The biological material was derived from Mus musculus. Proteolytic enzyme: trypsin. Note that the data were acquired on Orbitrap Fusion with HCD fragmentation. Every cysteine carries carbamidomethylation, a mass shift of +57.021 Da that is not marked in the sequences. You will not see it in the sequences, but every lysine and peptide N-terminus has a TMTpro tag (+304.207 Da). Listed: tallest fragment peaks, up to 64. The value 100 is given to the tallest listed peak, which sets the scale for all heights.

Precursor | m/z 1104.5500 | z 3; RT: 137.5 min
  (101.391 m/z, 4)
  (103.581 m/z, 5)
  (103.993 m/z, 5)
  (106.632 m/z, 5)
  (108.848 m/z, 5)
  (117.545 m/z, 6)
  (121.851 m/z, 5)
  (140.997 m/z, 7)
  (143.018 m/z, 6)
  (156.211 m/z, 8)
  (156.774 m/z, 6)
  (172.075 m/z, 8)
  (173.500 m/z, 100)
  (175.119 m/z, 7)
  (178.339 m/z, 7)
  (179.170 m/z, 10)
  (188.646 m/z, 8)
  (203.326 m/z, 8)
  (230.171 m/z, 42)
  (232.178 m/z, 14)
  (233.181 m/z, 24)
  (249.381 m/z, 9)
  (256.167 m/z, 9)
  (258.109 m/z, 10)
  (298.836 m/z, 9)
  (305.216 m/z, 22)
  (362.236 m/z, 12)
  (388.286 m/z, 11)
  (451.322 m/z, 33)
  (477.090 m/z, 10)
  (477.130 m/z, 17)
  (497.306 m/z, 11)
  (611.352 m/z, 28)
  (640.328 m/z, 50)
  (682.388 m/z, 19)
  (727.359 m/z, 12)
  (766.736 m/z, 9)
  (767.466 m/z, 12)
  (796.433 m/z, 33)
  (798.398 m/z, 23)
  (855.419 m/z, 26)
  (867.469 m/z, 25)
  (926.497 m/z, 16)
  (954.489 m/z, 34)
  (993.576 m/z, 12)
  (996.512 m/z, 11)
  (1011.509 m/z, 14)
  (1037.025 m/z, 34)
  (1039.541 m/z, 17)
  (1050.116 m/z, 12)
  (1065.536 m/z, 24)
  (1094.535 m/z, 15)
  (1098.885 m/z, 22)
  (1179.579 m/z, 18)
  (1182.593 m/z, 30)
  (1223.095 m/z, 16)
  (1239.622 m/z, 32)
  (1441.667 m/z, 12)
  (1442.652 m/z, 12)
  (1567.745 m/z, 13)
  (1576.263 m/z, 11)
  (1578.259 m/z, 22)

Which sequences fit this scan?
GYDSAGVGLDGGNDKDWEANACK
How sure: almost certain, 99%

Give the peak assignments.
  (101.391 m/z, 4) unassigned
  (103.581 m/z, 5) unassigned
  (103.993 m/z, 5) unassigned
  (106.632 m/z, 5) unassigned
  (108.848 m/z, 5) unassigned
  (117.545 m/z, 6) unassigned
  (121.851 m/z, 5) unassigned
  (140.997 m/z, 7) unassigned
  (143.018 m/z, 6) unassigned
  (156.211 m/z, 8) unassigned
  (156.774 m/z, 6) unassigned
  (172.075 m/z, 8) unassigned
  (173.500 m/z, 100) unassigned
  (175.119 m/z, 7) unassigned
  (178.339 m/z, 7) unassigned
  (179.170 m/z, 10) unassigned
  (188.646 m/z, 8) unassigned
  (203.326 m/z, 8) unassigned
  (230.171 m/z, 42) unassigned
  (232.178 m/z, 14) unassigned
  (233.181 m/z, 24) unassigned
  (249.381 m/z, 9) unassigned
  (256.167 m/z, 9) unassigned
  (258.109 m/z, 10) unassigned
  (298.836 m/z, 9) unassigned
  (305.216 m/z, 22) tag ion
  (362.236 m/z, 12) b1
  (388.286 m/z, 11) unassigned
  (451.322 m/z, 33) y1
  (477.090 m/z, 10) unassigned
  (477.130 m/z, 17) unassigned
  (497.306 m/z, 11) a2
  (611.352 m/z, 28) y2
  (640.328 m/z, 50) b3
  (682.388 m/z, 19) y3
  (727.359 m/z, 12) b4
  (766.736 m/z, 9) unassigned
  (767.466 m/z, 12) unassigned
  (796.433 m/z, 33) y4
  (798.398 m/z, 23) b5
  (855.419 m/z, 26) b6
  (867.469 m/z, 25) y5
  (926.497 m/z, 16) a7
  (954.489 m/z, 34) b7
  (993.576 m/z, 12) unassigned
  (996.512 m/z, 11) y6
  (1011.509 m/z, 14) b8
  (1037.025 m/z, 34) y13²⁺
  (1039.541 m/z, 17) unassigned
  (1050.116 m/z, 12) unassigned
  (1065.536 m/z, 24) b16²⁺
  (1094.535 m/z, 15) y14²⁺
  (1098.885 m/z, 22) p-NH3³⁺
  (1179.579 m/z, 18) y16²⁺
  (1182.593 m/z, 30) y7
  (1223.095 m/z, 16) b18²⁺
  (1239.622 m/z, 32) b10
  (1441.667 m/z, 12) unassigned
  (1442.652 m/z, 12) unassigned
  (1567.745 m/z, 13) unassigned
  (1576.263 m/z, 11) unassigned
  (1578.259 m/z, 22) unassigned

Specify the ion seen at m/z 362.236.
The peak at m/z 362.236 comes from b1, that is, the first residue (G), charge 1+.

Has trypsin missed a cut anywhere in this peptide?
Missed cleavage count: 1; located after K15.

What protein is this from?
Glutamine--fructose-6-phosphate aminotransferase [isomerizing] 1 (Gfpt1, P47856), residues 34 to 56.

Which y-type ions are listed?
y1, y2, y3, y4, y5, y6, y7, y13, y14 and y16.